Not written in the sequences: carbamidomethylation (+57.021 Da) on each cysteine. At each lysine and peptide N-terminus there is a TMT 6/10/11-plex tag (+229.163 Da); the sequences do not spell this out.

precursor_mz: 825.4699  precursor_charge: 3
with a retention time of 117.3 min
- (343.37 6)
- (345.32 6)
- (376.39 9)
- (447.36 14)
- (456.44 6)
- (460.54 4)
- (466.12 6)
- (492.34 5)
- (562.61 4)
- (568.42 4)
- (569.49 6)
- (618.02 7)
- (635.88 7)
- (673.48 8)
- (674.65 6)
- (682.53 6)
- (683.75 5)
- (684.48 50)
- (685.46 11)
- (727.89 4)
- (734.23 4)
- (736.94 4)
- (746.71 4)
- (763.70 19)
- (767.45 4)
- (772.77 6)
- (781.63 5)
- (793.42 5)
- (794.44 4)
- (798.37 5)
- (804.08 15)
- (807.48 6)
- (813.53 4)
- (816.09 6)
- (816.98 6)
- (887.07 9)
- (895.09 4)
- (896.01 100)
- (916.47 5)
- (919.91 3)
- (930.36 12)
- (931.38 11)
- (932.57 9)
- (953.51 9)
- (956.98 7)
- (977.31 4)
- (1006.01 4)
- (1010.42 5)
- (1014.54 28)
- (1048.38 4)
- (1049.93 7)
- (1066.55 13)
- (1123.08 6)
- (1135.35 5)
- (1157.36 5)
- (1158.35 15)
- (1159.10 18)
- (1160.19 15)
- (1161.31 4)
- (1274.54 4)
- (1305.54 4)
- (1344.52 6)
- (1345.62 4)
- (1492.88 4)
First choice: ILLDPNSEEVSEKDAK
ID confidence: secure
Lower-ranked matches: none
Chemical formula: C100[13C]12H187N22[15N]3O36
Calculated monoisotopic mass: 2473.3884 Da
Share of listed intensity explained: 54%
Backbone bonds with an ion: 12 of 15
From protein: SWI/SNF-related matrix-associated actin-dependent regulator of chromatin subfamily A member 2 (SMARCA2, P51531)
Location: 660-675
Order taken from the database: N6-S7, S11-E12, K13-D14
Identified fragments: y12 2+ (896.01); b4 (684.48); b14 2+ (1014.54); b5-H2O (763.70); y2 (447.36); y15 2+ (1066.55); b4 isotope (685.46); y12-H2O 2+ (887.07); y13 2+ (953.51); y1 (376.39); y8-H2O 2+ (673.48); y7 2+ (618.02); b2 (456.44); b3 (569.49); b1 (343.37); y8 2+ (682.53); b5 (781.63); y4 2+ (460.54); y9 (1492.88); y6 2+ (568.42)

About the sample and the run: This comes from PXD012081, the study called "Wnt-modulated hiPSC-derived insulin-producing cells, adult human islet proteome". Source species: Homo sapiens. Experimental condition: run type: fraction series; material: hiPSC-derived pancreatic endocrine cells and adult pancreatic islets (mixed in TMT pool); extract: basic pH reversed-phase peptide fraction. Proteolysis was carried out with trypsin. Instrument: Orbitrap Fusion, CID. Low-resolution MS/MS; allow 0.5 m/z on fragment masses.